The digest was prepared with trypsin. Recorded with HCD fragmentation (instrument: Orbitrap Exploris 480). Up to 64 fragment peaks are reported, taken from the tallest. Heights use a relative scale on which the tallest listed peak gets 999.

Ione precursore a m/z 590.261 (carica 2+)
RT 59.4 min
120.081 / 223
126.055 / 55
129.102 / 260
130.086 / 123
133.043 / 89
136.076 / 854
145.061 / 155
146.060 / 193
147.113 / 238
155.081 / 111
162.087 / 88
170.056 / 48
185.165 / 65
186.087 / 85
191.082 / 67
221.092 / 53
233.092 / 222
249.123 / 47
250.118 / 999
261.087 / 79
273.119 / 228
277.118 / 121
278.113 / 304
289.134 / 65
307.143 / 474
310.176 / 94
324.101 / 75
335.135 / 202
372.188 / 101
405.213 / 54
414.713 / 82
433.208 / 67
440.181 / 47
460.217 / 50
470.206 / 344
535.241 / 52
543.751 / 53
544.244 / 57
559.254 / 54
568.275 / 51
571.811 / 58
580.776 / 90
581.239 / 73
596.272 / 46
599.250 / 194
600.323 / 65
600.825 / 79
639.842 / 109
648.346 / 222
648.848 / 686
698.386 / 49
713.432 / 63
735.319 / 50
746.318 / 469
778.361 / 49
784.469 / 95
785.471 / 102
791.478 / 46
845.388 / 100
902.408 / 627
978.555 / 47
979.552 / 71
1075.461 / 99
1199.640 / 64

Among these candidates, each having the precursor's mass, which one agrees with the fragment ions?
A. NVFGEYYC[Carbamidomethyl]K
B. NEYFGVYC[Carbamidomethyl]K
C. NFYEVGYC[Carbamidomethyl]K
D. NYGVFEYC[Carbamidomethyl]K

(D)
In terms of matched b and y ions, the counts are 3 for A, 3 for B, 3 for C and 9 for D.

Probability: 99%
Peaks accounted for: immonium F 120.081; y1-H2O 129.102; y1-NH3 130.086; immonium C(cam) 133.043; immonium Y 136.076; y1 147.113; internal YG 221.092; internal FE-CO 249.123; a2 250.118; b2-NH3 261.087; internal FE 277.118; b2 278.113; y2-H2O 289.134; y2 307.143; internal YC[Carbamidomethyl] 324.101; b3 335.135; internal GVFE 433.208; internal FEY 440.181; y3 470.206; y4-H2O 581.239; y4 599.250; y5 746.318; y6 845.388; y7 902.408